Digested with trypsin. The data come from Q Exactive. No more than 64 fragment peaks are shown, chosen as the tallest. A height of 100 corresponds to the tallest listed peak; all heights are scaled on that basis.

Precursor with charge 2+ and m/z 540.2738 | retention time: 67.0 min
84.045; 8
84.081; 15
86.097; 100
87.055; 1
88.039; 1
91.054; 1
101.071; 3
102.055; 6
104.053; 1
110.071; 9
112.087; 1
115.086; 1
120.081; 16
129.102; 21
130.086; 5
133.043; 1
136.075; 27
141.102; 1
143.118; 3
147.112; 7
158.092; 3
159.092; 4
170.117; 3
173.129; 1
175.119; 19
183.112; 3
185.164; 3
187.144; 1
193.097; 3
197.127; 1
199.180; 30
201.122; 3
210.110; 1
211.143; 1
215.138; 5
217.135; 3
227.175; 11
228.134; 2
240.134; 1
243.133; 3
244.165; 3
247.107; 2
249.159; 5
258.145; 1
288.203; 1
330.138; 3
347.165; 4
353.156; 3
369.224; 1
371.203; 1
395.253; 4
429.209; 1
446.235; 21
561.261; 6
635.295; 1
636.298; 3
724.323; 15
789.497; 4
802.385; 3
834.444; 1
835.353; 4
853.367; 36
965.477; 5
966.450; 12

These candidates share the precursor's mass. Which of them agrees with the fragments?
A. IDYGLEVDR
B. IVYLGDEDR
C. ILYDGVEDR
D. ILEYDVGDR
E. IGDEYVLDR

ILEYDVGDR (D). Matching the b and y ions to the spectrum gives 2 for A, 2 for B, 4 for C, 8 for D and 2 for E.

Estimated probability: 0.99
Assignments: 84.05 E-H2O immonium, 86.10 L/I immonium, 88.04 D immonium, 102.06 E immonium, 112.09 R-NH3 immonium, 136.08 Y immonium, 158.09 y1-NH3, 175.12 y1, 199.18 a2, 215.14 int LE-CO, 227.18 b2, 243.13 int LE, 330.14 y3-NH3, 347.17 y3, 429.21 y4-NH3, 446.24 y4, 561.26 y5, 724.32 y6, 835.35 y7-H2O, 853.37 y7, 966.45 y8